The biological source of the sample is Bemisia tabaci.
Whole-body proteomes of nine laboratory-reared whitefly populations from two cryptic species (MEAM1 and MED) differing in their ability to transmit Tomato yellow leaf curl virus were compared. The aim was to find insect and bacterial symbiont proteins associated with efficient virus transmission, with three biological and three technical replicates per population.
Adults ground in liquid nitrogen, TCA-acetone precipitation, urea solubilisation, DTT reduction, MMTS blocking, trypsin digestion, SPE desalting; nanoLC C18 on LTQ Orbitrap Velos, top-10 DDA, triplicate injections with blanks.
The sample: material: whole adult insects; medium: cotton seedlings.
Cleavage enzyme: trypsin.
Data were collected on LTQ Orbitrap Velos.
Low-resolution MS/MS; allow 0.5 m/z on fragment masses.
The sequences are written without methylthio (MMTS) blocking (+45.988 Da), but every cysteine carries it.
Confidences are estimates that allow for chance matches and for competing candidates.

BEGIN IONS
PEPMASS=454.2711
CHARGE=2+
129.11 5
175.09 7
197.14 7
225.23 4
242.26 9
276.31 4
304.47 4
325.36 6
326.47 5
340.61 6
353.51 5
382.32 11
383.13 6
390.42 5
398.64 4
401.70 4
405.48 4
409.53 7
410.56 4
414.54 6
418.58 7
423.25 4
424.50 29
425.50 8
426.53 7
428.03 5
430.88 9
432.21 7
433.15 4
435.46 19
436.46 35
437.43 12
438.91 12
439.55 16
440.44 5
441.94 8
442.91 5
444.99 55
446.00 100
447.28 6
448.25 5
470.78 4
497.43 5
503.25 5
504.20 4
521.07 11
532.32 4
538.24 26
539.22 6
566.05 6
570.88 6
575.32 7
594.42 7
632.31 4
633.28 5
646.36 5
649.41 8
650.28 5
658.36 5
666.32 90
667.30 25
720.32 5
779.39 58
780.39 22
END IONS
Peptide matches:
  KIQVYTR - very high
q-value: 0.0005; Precursor neutral mass: 906.528 Da; Residues whose order the peaks leave open: V4-Y5
Peak assignments: 666.32: y5; 779.39: y6; 444.99: precursor-H2O 2+; 538.24: y4; 667.30: y5 M+1; 780.39: y6 M+1; 242.26: b2; 175.09: y1; 539.22: y4 M+1; 632.31: b5